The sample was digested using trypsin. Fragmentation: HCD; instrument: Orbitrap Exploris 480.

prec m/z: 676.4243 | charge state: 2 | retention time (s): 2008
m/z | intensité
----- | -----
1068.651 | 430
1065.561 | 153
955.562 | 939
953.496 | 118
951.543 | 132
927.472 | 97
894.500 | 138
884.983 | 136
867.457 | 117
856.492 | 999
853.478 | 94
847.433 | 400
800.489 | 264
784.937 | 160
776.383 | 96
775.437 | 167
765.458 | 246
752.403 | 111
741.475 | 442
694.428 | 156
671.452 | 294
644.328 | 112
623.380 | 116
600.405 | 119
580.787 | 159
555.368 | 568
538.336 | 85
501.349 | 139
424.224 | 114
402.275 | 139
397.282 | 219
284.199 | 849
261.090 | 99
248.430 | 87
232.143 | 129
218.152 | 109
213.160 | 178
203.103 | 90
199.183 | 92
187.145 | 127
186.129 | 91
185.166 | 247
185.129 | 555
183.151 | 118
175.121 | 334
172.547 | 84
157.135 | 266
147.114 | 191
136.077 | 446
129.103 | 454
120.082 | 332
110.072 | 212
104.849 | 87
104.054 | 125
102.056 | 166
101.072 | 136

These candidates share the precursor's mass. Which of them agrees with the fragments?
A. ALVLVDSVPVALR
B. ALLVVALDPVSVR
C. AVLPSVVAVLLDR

Answer: A
In terms of matched b and y ions, the counts are 9 for A, 5 for B and 3 for C.

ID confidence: 0.99
Fragment matches: 157.135: a2 | 175.121: y1 | 185.129: b2 | 185.166: internal LV-CO | 213.160: internal LV | 284.199: b3 | 397.282: b4 | 538.336: y5-NH3 | 555.368: y5 | 741.475: y7 | 856.492: y8 | 955.562: y9 | 1068.651: y10